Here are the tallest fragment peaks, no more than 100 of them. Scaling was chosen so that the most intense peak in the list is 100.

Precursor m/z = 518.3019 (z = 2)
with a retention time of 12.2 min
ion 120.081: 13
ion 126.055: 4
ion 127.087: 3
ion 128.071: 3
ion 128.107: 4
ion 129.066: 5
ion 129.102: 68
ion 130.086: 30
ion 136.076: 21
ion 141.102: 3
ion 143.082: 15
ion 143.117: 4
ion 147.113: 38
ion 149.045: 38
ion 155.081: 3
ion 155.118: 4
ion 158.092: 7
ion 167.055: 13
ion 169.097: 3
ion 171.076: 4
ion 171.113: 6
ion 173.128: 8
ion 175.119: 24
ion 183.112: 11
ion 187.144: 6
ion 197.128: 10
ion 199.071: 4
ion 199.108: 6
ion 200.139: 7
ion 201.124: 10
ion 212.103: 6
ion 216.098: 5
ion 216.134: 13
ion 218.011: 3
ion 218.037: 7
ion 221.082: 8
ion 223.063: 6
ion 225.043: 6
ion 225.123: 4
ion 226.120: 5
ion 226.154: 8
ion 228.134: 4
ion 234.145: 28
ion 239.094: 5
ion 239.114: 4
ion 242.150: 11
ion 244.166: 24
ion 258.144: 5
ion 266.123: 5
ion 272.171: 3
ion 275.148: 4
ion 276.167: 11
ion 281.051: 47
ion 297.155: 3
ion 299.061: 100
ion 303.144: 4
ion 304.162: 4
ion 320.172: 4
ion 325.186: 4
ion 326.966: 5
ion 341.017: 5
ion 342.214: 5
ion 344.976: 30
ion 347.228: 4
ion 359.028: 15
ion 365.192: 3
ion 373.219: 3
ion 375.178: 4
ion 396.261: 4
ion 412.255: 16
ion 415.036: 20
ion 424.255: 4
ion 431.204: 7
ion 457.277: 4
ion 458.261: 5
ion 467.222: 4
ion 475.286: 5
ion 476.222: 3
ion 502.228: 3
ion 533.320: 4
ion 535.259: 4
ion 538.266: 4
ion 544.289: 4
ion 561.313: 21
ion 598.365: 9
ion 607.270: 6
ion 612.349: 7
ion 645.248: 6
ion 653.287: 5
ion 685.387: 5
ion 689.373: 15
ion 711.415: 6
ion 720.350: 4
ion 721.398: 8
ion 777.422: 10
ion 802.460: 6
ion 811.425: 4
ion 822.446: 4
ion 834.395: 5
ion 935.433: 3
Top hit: IYQRQISK
Confidence in the match: low, 60%
Lower-ranked matches: IQYRQISK, very low, 25%
Observed mass: 1034.589 Da
Explained peaks, taking the likeliest candidate: 129.102 [y1-H2O], 130.086 [y1-NH3], 136.076 [immonium Y], 147.113 [y1], 216.134 [y2-H2O], 234.145 [y2], 347.228 [y3], 457.277 [y4-H2O], 458.261 [y4-NH3], 475.286 [y4], 533.320 [a4], 544.289 [b4-NH3], 561.313 [b4], 689.373 [b5], 802.460 [b6]

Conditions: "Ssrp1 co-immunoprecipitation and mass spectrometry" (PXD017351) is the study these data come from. The origin of the sample is Mus musculus. Recorded for this sample: strain: E14 embryonic stem cells; material: cells; treatment: bait: 3HA-Ssrp1; extract: anti-HA immunoprecipitation. Enzymatic digestion was performed using trypsin. The measurements used Q Exactive as the mass spectrometer and HCD for fragmentation.